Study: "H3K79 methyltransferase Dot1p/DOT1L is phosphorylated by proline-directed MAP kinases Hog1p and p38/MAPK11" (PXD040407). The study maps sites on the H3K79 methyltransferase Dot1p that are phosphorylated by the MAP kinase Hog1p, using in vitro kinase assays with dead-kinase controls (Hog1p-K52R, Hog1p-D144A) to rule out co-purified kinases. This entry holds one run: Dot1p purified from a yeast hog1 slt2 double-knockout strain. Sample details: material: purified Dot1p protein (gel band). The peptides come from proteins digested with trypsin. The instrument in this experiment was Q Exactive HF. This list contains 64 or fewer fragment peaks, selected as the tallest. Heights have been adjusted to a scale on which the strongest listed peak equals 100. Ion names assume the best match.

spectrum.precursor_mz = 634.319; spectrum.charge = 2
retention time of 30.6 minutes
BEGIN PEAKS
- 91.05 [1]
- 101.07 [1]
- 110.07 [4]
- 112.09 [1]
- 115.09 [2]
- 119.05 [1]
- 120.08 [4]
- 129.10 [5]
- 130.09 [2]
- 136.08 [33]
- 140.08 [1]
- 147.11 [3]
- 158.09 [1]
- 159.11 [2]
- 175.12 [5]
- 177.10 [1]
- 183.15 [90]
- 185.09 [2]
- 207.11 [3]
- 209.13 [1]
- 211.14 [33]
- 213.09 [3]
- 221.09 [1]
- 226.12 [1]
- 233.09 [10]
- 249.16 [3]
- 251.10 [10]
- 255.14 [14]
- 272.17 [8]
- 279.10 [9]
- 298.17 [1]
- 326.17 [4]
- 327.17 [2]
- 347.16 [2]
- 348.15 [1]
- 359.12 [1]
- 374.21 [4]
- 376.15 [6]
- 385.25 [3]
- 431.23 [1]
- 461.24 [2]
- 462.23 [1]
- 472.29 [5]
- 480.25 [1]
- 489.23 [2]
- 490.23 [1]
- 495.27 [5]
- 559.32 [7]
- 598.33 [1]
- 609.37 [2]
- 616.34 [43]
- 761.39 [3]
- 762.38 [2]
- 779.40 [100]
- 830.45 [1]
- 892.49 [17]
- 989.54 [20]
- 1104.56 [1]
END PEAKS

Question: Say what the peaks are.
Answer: 175.12 [y1 +R], 272.17 [y2 +P], 385.25 [y3 +L], 472.29 [y4 +S], 559.32 [y5 +S], 616.34 [y6 +G], 779.40 [y7 +Y], 892.49 [y8 +I], 989.54 [y9 +P], 495.27 [y9(2+)], 1104.56 [y10 +D], 279.10 [b2 +YD], 376.15 [b3 +P], 489.23 [b4 +I], 158.09 [y1-17], 255.14 [y2-17], 598.33 [y6-18], 761.39 [y7-18], 762.38 [y7-17], 251.10 [a2], 348.15 [a3], 461.24 [a4], 183.15 [internal PI-28], 185.09 [internal DP-28], 211.14 [internal PI], 213.09 [internal DP], 221.09 [internal YG], 298.17 [internal SLP], 326.17 [internal DPI], 374.21 [internal PIY], 431.23 [internal PIYG], 112.09 [immonium R-17], 136.08 [immonium Y]

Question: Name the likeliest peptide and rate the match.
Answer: YDPIYGSSLPR, confident, 99%

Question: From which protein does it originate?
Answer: Histone-lysine N-methyltransferase, H3 lysine-79 specific (DOT1, Q04089), residues 68 to 78.

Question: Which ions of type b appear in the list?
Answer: b2, b3 and b4.

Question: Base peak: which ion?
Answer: Identity of m/z 779.40: y7 - the last 7 residues (YGSSLPR), charge 1+.